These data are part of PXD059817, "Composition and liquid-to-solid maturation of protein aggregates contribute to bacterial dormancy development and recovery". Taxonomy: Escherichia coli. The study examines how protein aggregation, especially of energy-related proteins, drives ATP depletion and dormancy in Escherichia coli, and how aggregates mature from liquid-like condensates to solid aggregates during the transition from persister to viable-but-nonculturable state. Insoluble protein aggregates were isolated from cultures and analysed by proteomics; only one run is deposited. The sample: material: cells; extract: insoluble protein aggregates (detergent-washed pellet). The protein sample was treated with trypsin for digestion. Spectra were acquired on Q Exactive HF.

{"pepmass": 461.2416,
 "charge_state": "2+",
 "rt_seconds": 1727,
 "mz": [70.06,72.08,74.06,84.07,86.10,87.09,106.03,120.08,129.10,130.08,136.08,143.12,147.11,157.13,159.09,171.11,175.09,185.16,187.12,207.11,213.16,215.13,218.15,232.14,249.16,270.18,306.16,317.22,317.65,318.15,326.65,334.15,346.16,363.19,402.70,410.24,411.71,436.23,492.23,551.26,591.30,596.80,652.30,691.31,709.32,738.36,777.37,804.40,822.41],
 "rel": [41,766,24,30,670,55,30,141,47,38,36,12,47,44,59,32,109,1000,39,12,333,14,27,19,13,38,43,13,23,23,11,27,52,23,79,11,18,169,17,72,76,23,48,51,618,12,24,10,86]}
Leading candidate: VLGTDGFGR
Reliability: 0.99
Modified residues: none
Chemical formula: C40H64N12O13
Calculated mass: 920.4716 Da
Explained intensity: 81%
Source protein: Pyruvate dehydrogenase E1 component (aceE, P0AFG9)
Position in protein: 823-831
Marked peaks: imm(V) (72.08); imm(L/I) (86.10); imm(F) (120.08); a2 (185.16); b2 (213.16); y2 (232.14); b3 (270.18); y6-H2O²⁺ (317.65); y6²⁺ (326.65); y7-H2O²⁺ (346.16); y8-H2O²⁺ (402.70); y8²⁺ (411.71); y4 (436.23); y5 (551.26); y6 (652.30); y7-H2O (691.31); y7 (709.32); y8-H2O (804.40); y8 (822.41)